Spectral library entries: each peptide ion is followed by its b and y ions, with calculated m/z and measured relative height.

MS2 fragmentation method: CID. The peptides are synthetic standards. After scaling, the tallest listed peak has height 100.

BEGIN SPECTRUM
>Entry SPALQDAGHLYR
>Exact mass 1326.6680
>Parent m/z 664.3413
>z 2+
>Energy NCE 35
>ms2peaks
1240.64 <1> <y(11)>
1153.56 <16> <b(11)>
1143.59 <17> <y(10)>
1072.55 <29> <y(9)>
990.50 <28> <b(10)>
959.47 <100> <y(8)>
877.42 <19> <b(9)>
831.41 <83> <y(7)>
740.36 <6> <b(8)>
716.38 <61> <y(6)>
683.34 <4> <b(7)>
645.35 <49> <y(5)>
620.83 <35> <y(11)²⁺>
612.30 <34> <b(6)>
588.33 <22> <y(4)>
577.29 <4> <b(11)²⁺>
572.30 <65> <y(10)²⁺>
536.78 <42> <y(9)²⁺>
497.27 <13> <b(5)>
495.75 <1> <b(10)²⁺>
480.24 <9> <y(8)²⁺>
451.27 <26> <y(3)>
439.21 <1> <b(9)²⁺>
416.21 <1> <y(7)²⁺>
369.21 <21> <b(4)>
338.18 <25> <y(2)>
256.13 <33> <b(3)>
END SPECTRUM

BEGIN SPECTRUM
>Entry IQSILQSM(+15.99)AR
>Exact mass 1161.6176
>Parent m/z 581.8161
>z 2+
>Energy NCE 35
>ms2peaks
1049.54 <1> <y(9)>
988.51 <3> <b(9)>
921.48 <100> <y(8)>
917.48 <4> <b(8)>
834.45 <16> <y(7)>
770.44 <3> <b(7)>
721.37 <45> <y(6)>
683.41 <8> <b(6)>
608.28 <28> <y(5)>
555.35 <9> <b(5)>
525.27 <9> <y(9)²⁺>
480.22 <25> <y(4)>
461.24 <2> <y(8)²⁺>
442.27 <8> <b(4)>
393.19 <7> <y(3)>
361.19 <1> <y(6)²⁺>
329.18 <9> <b(3)>
246.16 <4> <y(2)>
242.15 <28> <b(2)>
175.12 <1> <y(1)>
END SPECTRUM

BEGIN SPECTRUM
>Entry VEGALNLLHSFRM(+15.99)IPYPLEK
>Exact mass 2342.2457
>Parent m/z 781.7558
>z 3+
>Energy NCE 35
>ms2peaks
1597.85 <1> <b(14)>
1484.77 <1> <b(13)>
1396.73 <1> <y(11)>
1337.73 <1> <b(12)>
1309.70 <1> <y(10)>
1181.63 <7> <b(11)>
1162.63 <16> <y(9)>
1122.60 <15> <y(19)²⁺>
1099.08 <27> <b(19)²⁺>
1058.07 <100> <y(18)²⁺>
1034.56 <46> <b(10)>
1034.56 <46> <b(18)²⁺>
1029.56 <13> <y(17)²⁺>
1006.53 <7> <y(8)>
994.05 <17> <y(16)²⁺>
947.53 <13> <b(9)>
937.50 <61> <y(15)²⁺>
929.49 <21> <b(16)²⁺>
880.48 <24> <y(14)²⁺>
859.49 <4> <y(7)>
847.96 <6> <b(15)²⁺>
823.94 <22> <y(13)²⁺>
810.47 <5> <b(8)>
799.43 <11> <b(14)²⁺>
767.40 <60> <y(12)²⁺>
746.41 <45> <y(6)>
742.89 <28> <b(13)²⁺>
698.87 <19> <y(11)²⁺>
697.39 <15> <b(7)>
669.37 <30> <b(12)²⁺>
655.35 <10> <y(10)²⁺>
649.36 <7> <y(5)>
591.32 <4> <b(11)²⁺>
584.30 <2> <b(6)>
581.82 <25> <y(9)²⁺>
503.77 <4> <y(8)²⁺>
486.29 <17> <y(4)>
474.27 <1> <b(9)²⁺>
470.26 <8> <b(5)>
430.25 <1> <y(7)²⁺>
389.24 <3> <y(3)>
357.18 <7> <b(4)>
325.18 <2> <y(5)²⁺>
286.14 <5> <b(3)>
276.16 <7> <y(2)>
229.12 <3> <b(2)>
END SPECTRUM

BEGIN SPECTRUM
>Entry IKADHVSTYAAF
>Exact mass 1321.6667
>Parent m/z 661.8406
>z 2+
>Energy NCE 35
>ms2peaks
1209.59 <1> <y(11)>
1157.59 <3> <b(11)>
1086.56 <7> <b(10)>
1081.49 <4> <y(10)>
1015.52 <5> <b(9)>
1010.46 <3> <y(9)>
895.43 <3> <y(8)>
852.46 <3> <b(8)>
758.37 <1> <y(7)>
751.41 <2> <b(7)>
664.38 <1> <b(6)>
605.30 <3> <y(11)²⁺>
579.30 <100> <b(11)²⁺>
572.27 <1> <y(5)>
565.31 <11> <b(5)>
543.78 <21> <b(10)²⁺>
541.25 <1> <y(10)²⁺>
508.26 <2> <b(9)²⁺>
471.22 <2> <y(4)>
448.22 <1> <y(8)²⁺>
428.25 <2> <b(4)>
376.21 <1> <b(7)²⁺>
313.22 <1> <b(3)>
308.16 <1> <y(3)>
242.19 <1> <b(2)>
237.12 <3> <y(2)>
END SPECTRUM

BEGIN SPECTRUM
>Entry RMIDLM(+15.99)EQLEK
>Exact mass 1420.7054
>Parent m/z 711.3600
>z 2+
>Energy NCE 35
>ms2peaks
1275.61 <41> <b(10)>
1265.61 <6> <y(10)>
1146.56 <34> <b(9)>
1134.57 <4> <y(9)>
1033.48 <31> <b(8)>
1021.49 <6> <y(8)>
906.46 <77> <y(7)>
905.42 <28> <b(7)>
793.38 <5> <y(6)>
776.38 <24> <b(6)>
646.34 <14> <y(5)>
638.31 <9> <b(10)²⁺>
633.31 <1> <y(10)²⁺>
629.34 <20> <b(5)>
573.79 <11> <b(9)²⁺>
517.30 <36> <y(4)>
517.24 <36> <b(8)²⁺>
516.26 <100> <b(4)>
511.25 <1> <y(8)²⁺>
453.21 <6> <b(7)²⁺>
401.23 <7> <b(3)>
389.24 <11> <y(3)>
388.69 <2> <b(6)²⁺>
323.67 <1> <y(5)²⁺>
315.18 <1> <b(5)²⁺>
288.15 <3> <b(2)>
276.16 <8> <y(2)>
END SPECTRUM

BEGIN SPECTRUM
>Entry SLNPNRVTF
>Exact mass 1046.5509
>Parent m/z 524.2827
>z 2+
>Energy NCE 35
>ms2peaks
882.48 <28> <b(8)>
847.44 <50> <y(7)>
781.43 <33> <b(7)>
733.40 <94> <y(6)>
682.36 <11> <b(6)>
636.35 <1> <y(5)>
480.77 <2> <y(8)²⁺>
441.74 <59> <b(8)²⁺>
424.22 <100> <y(7)²⁺>
412.22 <1> <b(4)>
391.22 <1> <b(7)²⁺>
367.20 <6> <y(6)²⁺>
366.20 <4> <y(3)>
341.69 <2> <b(6)²⁺>
315.17 <14> <b(3)>
267.13 <23> <y(2)>
201.12 <19> <b(2)>
166.09 <10> <y(1)>
END SPECTRUM

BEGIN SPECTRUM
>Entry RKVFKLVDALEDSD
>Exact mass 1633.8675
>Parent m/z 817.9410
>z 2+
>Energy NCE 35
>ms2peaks
1478.77 <1> <y(13)>
1414.81 <1> <b(12)>
1350.68 <2> <y(12)>
1299.78 <3> <b(11)>
1251.61 <5> <y(11)>
1170.74 <24> <b(10)>
1104.54 <8> <y(10)>
1057.65 <18> <b(9)>
986.61 <72> <b(8)>
976.45 <7> <y(9)>
871.59 <48> <b(7)>
863.36 <7> <y(8)>
772.52 <30> <b(6)>
764.29 <13> <y(7)>
751.42 <86> <b(13)²⁺>
739.89 <3> <y(13)²⁺>
707.91 <100> <b(12)²⁺>
659.44 <32> <b(5)>
650.39 <80> <b(11)²⁺>
649.27 <20> <y(6)>
626.31 <1> <y(11)²⁺>
585.87 <20> <b(10)²⁺>
578.23 <11> <y(5)>
531.34 <10> <b(4)>
529.33 <7> <b(9)²⁺>
493.81 <7> <b(8)²⁺>
465.15 <5> <y(4)>
436.30 <2> <b(7)²⁺>
384.27 <4> <b(3)>
336.10 <4> <y(3)>
285.20 <2> <b(2)>
END SPECTRUM